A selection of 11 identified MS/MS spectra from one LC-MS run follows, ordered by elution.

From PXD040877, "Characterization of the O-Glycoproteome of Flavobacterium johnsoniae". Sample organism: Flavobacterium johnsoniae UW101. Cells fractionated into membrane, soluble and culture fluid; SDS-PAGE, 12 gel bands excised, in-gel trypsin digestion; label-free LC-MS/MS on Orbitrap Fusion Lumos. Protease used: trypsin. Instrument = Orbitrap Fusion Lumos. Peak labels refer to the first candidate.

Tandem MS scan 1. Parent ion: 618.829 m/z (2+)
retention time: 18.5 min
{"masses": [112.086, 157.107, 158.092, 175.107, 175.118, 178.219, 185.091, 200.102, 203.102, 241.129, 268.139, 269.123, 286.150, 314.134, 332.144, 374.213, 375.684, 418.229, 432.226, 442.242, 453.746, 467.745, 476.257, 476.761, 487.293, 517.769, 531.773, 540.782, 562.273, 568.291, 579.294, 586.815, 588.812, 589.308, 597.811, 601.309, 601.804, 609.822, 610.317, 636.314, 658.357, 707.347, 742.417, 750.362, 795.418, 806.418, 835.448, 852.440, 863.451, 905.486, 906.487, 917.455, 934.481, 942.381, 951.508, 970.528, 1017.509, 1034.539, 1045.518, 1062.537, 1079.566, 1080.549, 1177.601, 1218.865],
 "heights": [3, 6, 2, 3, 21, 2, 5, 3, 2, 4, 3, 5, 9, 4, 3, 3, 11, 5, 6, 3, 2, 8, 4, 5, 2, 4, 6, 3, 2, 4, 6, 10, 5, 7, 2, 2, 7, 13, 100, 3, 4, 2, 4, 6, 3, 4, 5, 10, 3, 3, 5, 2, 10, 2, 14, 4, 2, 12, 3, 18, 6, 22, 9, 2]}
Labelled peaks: {"y1 +R": 175.118, "y3 +AQ": 374.213, "y4 +L": 487.293, "y6 +GN": 658.357, "y7 +H": 795.418, "y8 +G": 852.440, "y9 +V": 951.508, "y9^2": 476.257, "y10 +E": 1080.549, "y10^2": 540.782, "b2 +RE": 286.150, "b4 +VG": 442.242, "b5 +H": 579.294, "b6 +G": 636.314, "b7 +N": 750.362, "b7^2": 375.684, "b8 +L": 863.451, "b8^2": 432.226, "b9 +A": 934.481, "b9^2": 467.745, "b10 +Q": 1062.537, "b10^2": 531.773, "y1-18": 157.107, "y1-17": 158.092, "b2-18": 268.139, "b2-17": 269.123, "b5-17": 562.273, "b9-17": 917.455, "b10-17": 1045.518, "a8": 835.448, "a9": 906.487, "a10": 1034.539, "prec-18^2": 609.822, "prec-17^2": 610.317, "int(AQ)": 200.102, "Imm-R-17": 112.086, "y9^2 M+1": 476.761}
Peptide matches:
* REVGHGNLAQR	0.99
Molecular formula: C50H85N21O16
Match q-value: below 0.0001
Source protein: Polyribonucleotide nucleotidyltransferase (pnp, A5FJZ1)
Protein positions: 406-416
Species: Flavobacterium johnsoniae
Order not fixed by the main ion series: none

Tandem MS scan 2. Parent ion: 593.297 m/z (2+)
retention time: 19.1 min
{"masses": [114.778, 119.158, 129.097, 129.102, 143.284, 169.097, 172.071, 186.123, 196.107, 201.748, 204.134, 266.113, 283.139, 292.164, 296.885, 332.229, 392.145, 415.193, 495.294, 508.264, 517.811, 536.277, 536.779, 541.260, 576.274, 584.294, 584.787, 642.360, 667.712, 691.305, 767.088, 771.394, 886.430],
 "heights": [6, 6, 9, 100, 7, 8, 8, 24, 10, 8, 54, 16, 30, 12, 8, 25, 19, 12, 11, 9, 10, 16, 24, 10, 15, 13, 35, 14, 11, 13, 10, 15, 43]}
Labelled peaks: {"y2 +GK": 204.134, "y3 +K": 332.229, "y4 +Y": 495.294, "y5 +F": 642.360, "y7 +DE": 886.430, "y9^2 +GK": 536.277, "b2 +NG": 172.071, "b4 +KD": 415.193, "b6 +EF": 691.305, "y1-18": 129.102, "y2-18": 186.123, "b3-17": 283.139, "prec-18^2": 584.294, "prec-17^2": 584.787, "int(YK)": 292.164, "int(DEF)": 392.145}
Peptide matches:
* NGKDEFYKGK	0.99
Molecular formula: C53H80N14O17
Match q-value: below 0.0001
Source protein: Glutathione hydrolase proenzyme (Fjoh_4506, A5FBB1)
Protein positions: 215-224
Species: Flavobacterium johnsoniae
Order not fixed by the main ion series: G9-K10

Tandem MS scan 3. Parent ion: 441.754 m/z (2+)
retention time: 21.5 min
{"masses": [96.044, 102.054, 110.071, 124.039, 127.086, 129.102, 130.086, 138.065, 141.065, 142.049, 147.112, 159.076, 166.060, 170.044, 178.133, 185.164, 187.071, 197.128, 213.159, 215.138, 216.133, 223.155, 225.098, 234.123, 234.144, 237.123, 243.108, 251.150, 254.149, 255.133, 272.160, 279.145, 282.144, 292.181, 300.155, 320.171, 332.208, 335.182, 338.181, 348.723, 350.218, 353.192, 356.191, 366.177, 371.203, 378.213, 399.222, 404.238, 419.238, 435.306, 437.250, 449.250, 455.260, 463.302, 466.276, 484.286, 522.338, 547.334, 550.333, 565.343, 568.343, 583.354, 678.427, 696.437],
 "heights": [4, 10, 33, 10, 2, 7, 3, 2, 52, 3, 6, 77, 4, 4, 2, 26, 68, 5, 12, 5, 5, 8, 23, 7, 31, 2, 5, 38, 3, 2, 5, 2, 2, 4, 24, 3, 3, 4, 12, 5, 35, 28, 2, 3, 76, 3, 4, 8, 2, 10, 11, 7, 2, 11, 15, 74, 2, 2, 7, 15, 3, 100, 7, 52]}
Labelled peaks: {"y1 +K": 147.112, "y2 +S": 234.144, "y3 +H": 371.203, "y4 +L": 484.286, "y5 +V": 583.354, "y5^2": 292.181, "y6 +I": 696.437, "y6^2": 348.723, "b2 +GE": 187.071, "b3 +I": 300.155, "b4 +V": 399.222, "y1-18": 129.102, "y1-17": 130.086, "y2-18": 216.133, "y3-18": 353.192, "y4-18": 466.276, "y5-18": 565.343, "y6-18": 678.427, "y7-18^2": 404.238, "b3-18": 282.144, "a2": 159.076, "a3": 272.160, "int(IV-28)": 185.164, "int(IV)": 213.159, "int(LH-28)": 223.155, "int(HS)": 225.098, "int(LH)": 251.150, "int(LHS-18)": 320.171, "int(LHS)": 338.181, "int(VLH)": 350.218, "int(VLHS)": 437.250, "int(IVLH)": 463.302, "Imm-E": 102.054, "Imm-H": 110.071}
Peptide matches:
* GEIVLHSK	0.99
Molecular formula: C39H67N11O12
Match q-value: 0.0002
Source protein: histidine kinase (Fjoh_3354, A5FEK4)
Protein positions: 724-731
Species: Flavobacterium johnsoniae
Order not fixed by the main ion series: G1-E2

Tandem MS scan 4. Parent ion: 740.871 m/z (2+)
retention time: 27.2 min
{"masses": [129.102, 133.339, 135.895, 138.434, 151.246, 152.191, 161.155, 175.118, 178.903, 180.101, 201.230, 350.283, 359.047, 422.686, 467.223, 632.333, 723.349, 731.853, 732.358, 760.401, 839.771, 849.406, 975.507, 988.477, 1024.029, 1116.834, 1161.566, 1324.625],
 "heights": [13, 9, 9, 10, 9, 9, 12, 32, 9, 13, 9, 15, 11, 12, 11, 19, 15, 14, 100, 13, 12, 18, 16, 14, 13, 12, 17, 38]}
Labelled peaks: {"y1 +R": 175.118, "y5": 632.333, "y8 +ITE": 975.507, "y10 +GE": 1161.566, "y11 +Y": 1324.625, "b7": 849.406, "prec-17^2": 732.358}
Peptide matches:
* RYGEITESIQER	0.90
Molecular formula: C62H101N19O23
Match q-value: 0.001
Source protein: DNA polymerase III subunit alpha (Fjoh_1310, A5FKC9)
Protein positions: 601-612
Species: Flavobacterium johnsoniae
Order not fixed by the main ion series: G3-E4, I5-E7, S8-E11

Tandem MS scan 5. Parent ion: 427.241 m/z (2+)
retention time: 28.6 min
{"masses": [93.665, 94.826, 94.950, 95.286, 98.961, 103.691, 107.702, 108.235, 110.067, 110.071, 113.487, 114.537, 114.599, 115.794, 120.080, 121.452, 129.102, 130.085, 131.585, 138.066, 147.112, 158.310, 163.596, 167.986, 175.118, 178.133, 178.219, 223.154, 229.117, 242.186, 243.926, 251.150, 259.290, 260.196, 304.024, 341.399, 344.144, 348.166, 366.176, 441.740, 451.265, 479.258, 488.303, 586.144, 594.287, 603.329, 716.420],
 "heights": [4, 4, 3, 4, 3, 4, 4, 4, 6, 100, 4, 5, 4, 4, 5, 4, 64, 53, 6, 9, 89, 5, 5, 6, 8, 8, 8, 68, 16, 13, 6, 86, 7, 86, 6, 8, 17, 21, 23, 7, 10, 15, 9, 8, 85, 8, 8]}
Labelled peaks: {"y1 +K": 147.112, "y2 +I": 260.196, "y4 +LD": 488.303, "y5 +D": 603.329, "y6 +L": 716.420, "b2 +HL": 251.150, "b3 +D": 366.176, "b4 +L": 479.258, "b5 +D": 594.287, "y1-18": 129.102, "y1-17": 130.085, "y2-18": 242.186, "b3-18": 348.166, "a2": 223.154, "a4": 451.265, "int(LD)": 229.117, "int(DLD)": 344.144, "Imm-H": 110.071}
Peptide matches:
* HLDLDIK	0.99
Molecular formula: C38H64N10O12
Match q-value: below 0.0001
Source protein: Aminopeptidase N (Fjoh_1551, A5FJN6)
Protein positions: 44-50
Species: Flavobacterium johnsoniae
Order not fixed by the main ion series: none

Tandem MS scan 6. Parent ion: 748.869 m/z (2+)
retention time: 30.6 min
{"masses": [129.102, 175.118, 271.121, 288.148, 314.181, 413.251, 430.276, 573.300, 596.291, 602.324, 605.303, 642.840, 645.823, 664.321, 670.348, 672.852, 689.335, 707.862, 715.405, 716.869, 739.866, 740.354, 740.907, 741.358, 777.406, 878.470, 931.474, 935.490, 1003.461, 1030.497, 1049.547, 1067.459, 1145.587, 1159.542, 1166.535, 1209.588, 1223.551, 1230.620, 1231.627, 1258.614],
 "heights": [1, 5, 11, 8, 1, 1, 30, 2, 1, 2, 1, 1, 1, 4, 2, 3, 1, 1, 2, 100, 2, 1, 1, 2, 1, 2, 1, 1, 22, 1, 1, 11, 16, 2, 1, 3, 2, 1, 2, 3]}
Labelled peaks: {"y1 +R": 175.118, "y4 +VGV": 430.276, "y6 +GD": 602.324, "y7 +I": 715.405, "y8 +Y": 878.470, "y11 +PSM[Oxidation]": 1209.588, "y11^2": 605.303, "b2 +MR": 288.148, "b9": 1067.459, "b10 +V": 1166.535, "b11 +G": 1223.551, "y3-17": 314.181, "y4-17": 413.251, "y11-64": 1145.587, "y11-64^2": 573.300, "y11-18^2": 596.291, "b2-17": 271.121, "b9-64": 1003.461, "b12-64": 1258.614, "prec-64^2": 716.869, "prec-18^2": 739.866, "prec-17^2": 740.354}
Peptide matches:
* MRPSM[Oxidation]YIGDVGVR	0.99
Molecular formula: C63H105N19O19S2
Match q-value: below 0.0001
Source protein: DNA gyrase subunit B (gyrB, A5FHP2)
Protein positions: 26-38
Species: Flavobacterium johnsoniae
Order not fixed by the main ion series: M1-R2, P3-M5, G8-D9

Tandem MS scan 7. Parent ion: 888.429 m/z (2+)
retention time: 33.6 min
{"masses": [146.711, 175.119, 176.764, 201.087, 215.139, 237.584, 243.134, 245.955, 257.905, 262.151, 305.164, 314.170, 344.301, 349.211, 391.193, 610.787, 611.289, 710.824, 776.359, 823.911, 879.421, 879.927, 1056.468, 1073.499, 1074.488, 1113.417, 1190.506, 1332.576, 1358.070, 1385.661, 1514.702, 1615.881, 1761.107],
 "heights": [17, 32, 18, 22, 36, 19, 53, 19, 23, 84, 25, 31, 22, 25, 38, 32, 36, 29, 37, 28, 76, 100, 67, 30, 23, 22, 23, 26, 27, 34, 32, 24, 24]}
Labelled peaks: {"y1 +R": 175.119, "y2 +S": 262.151, "y3 +E": 391.193, "y6 +NRD": 776.359, "y9 +PAE": 1073.499, "y10^2 +F": 610.787, "y12^2 +AE": 710.824, "y14^2 +LL": 823.911, "b2 +EL": 243.134, "b12": 1385.661, "b13 +E": 1514.702, "y9-17": 1056.468, "y11-17": 1332.576, "a2": 215.139, "prec-18^2": 879.421, "prec-17^2": 879.927, "int(AE)": 201.087, "int(LAE)": 314.170, "y10^2 M+1": 611.289}
Peptide matches:
* ELLAEFPAENRDESR	0.99
Molecular formula: C75H118N22O28
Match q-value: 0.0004
Source protein: S-adenosylmethionine:tRNA ribosyltransferase-isomerase (queA, A5FMM5)
Protein positions: 13-27
Species: Flavobacterium johnsoniae
Order not fixed by the main ion series: A4-E5, P7-E9, N10-D12

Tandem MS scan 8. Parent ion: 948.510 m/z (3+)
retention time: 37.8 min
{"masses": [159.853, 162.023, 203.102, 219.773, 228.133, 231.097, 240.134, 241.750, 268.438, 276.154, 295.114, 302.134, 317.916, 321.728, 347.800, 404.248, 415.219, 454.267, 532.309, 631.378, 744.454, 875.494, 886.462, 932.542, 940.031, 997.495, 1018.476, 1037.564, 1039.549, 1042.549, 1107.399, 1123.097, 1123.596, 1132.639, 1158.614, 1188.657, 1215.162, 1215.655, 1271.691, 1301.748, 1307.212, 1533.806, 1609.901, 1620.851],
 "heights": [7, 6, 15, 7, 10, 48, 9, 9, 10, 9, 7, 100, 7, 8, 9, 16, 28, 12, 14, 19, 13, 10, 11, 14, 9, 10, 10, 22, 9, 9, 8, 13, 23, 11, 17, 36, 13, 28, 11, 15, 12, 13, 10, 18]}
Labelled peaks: {"y2 +EK": 276.154, "y3 +K": 404.248, "y4 +Q": 532.309, "y5 +V": 631.378, "y6 +L": 744.454, "y8 +TS": 932.542, "y11 +GAQ": 1188.657, "y12 +I": 1301.748, "y15 +STM": 1620.851, "y19^2": 1037.564, "y21^2 +GN": 1123.097, "y22^2 +A": 1158.614, "y23^2 +I": 1215.162, "y24^2 +I": 1271.691, "y25^2 +A": 1307.212, "b2 +TE": 231.097, "b3 +A": 302.134, "b4 +I": 415.219, "a2": 203.102, "int(VQ)": 228.133, "int(PLDK)": 454.267, "y21^2 M+1": 1123.596, "y23^2 M+1": 1215.655}
Peptide matches:
* TEAIIAGNPLDKSTMIGAQTSLVQKEK	0.99
Molecular formula: C122H211N33O42S
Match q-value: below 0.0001
Source protein: Aldehyde dehydrogenase (Fjoh_2967, A5FFM7)
Protein positions: 320-346
Species: Flavobacterium johnsoniae
Order not fixed by the main ion series: T1-E2, G7-N8, P9-K12, S13-M15, G17-Q19, T20-S21, E26-K27

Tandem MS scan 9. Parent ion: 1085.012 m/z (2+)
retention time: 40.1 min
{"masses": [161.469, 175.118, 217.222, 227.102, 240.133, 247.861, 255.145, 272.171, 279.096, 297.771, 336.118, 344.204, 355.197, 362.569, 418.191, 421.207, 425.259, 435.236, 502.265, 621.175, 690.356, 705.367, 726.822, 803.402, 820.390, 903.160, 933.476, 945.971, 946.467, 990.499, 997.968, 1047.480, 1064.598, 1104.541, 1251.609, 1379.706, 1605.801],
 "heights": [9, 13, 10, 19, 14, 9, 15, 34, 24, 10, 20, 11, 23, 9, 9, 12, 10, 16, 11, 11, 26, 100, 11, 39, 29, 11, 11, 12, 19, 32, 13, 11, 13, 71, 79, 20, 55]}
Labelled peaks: {"y1 +R": 175.118, "y2 +P": 272.171, "y3 +Y": 435.236, "y6 +GNV": 705.367, "y7 +D": 820.390, "y8 +I": 933.476, "y9 +G": 990.499, "y10 +N": 1104.541, "y11 +F": 1251.609, "y12 +K": 1379.706, "y12^2": 690.356, "y14 +PE": 1605.801, "y14^2": 803.402, "y17^2 +GLD": 945.971, "b2 +YD": 279.096, "b3 +G": 336.118, "b18^2": 997.968, "y2-17": 255.145, "b9-18": 1047.480, "int(PE)": 227.102, "int(PEK)": 355.197, "int(PEKF)": 502.265, "y17^2 M+1": 946.467}
Peptide matches:
* YDGLDPEKFNGIDGNVYPR	0.99
Molecular formula: C97H141N25O32
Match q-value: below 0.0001
Source protein: SusC-like TonB-dependent receptor (Fjoh_1405, A5FK31)
Protein positions: 963-981
Species: Flavobacterium johnsoniae
Order not fixed by the main ion series: Y1-D2, L4-D5, P6-E7, G14-V16

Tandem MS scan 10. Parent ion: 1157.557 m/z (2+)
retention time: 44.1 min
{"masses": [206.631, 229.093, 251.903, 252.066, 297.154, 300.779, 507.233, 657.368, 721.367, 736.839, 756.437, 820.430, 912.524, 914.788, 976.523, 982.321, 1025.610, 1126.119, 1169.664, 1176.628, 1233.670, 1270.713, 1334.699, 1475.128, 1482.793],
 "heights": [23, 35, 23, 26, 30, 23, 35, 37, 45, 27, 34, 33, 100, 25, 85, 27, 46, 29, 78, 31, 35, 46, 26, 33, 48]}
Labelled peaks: {"y4": 507.233, "y6 +TI": 721.367, "y7 +V": 820.430, "y9 +GV": 976.523, "y11 +SI": 1176.628, "y12 +G": 1233.670, "y13 +T": 1334.699, "b3 +GNG": 229.093, "y6-64": 657.368, "y7-64": 756.437, "y9-64": 912.524, "y10-64": 1025.610, "y12-64": 1169.664, "y13-64": 1270.713}
Peptide matches:
* GNGLFGSAEM[Oxidation]TGSIGVVTINM[Oxidation]AR	0.90
Molecular formula: C96H160N28O34S2
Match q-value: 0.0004
Source protein: Anaerobic ribonucleoside-triphosphate reductase (Fjoh_4058, A5FCK4)
Protein positions: 430-452
Species: Flavobacterium johnsoniae
Order not fixed by the main ion series: G1-G3, L4-M10, S13-I14, G15-V16, T18-I19, N20-R23

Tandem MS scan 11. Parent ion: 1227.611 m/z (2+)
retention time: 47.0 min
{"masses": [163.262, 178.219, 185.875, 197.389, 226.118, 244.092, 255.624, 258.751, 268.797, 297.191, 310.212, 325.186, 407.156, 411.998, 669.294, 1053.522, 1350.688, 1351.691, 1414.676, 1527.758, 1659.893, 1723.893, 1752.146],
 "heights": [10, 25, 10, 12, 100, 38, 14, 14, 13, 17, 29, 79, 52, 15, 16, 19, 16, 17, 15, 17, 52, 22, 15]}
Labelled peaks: {"y10": 1053.522, "y13 +LM[Oxidation]T": 1414.676, "y14 +I": 1527.758, "y16 +PV": 1723.893, "b2 +NE": 244.092, "b3 +Y": 407.156, "y13-64": 1350.688, "y16-64": 1659.893, "int(PVI)": 310.212, "int(PQV)": 325.186, "y13-64 M+1": 1351.691}
Peptide matches:
* NEYPQVPVILM[Oxidation]TGYSDVNTAVK	0.90
Molecular formula: C109H172N26O36S
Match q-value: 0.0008
Source protein: Two component, sigma54 specific, transcriptional regulator, Fis family (Fjoh_0638, A5FM99)
Protein positions: 69-90
Species: Flavobacterium johnsoniae
Order not fixed by the main ion series: N1-E2, P4-V6, P7-V8, L10-T12, G13-K22